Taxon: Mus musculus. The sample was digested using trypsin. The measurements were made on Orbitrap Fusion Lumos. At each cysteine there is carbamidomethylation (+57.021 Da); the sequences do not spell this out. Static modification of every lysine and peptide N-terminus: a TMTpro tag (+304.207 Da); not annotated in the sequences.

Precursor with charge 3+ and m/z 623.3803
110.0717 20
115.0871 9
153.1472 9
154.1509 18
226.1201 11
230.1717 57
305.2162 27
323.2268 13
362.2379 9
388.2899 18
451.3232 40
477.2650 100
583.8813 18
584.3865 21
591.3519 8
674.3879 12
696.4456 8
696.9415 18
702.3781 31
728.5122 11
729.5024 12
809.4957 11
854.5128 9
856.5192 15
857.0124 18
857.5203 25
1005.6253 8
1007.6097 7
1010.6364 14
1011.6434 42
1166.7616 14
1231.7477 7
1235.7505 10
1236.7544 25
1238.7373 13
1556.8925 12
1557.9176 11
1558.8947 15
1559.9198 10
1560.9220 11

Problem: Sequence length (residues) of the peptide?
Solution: Number of residues: 8.

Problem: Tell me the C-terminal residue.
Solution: Lysine, K.

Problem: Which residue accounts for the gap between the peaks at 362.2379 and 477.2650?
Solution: The two peaks differ by 115.0271; this matches aspartate (D), residue mass 115.0269.

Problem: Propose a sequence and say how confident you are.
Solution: GDPQPWKK (prob. 98%)

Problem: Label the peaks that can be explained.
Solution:
tag ion: 305.2162
b1: 362.2379
y1: 451.3232
b2: 477.2650
y4++: 583.8813
y4++ M+1: 584.3865
a4: 674.3879
y6++: 696.4456
b4: 702.3781
y4: 1166.7616

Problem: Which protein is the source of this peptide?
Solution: G protein-regulated inducer of neurite outgrowth 1 (Gprin1, Q3UNH4), residues 459 to 466.

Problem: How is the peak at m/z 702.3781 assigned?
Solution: m/z 702.3781 is b4: the first 4 residues (GDPQ), charge 1+.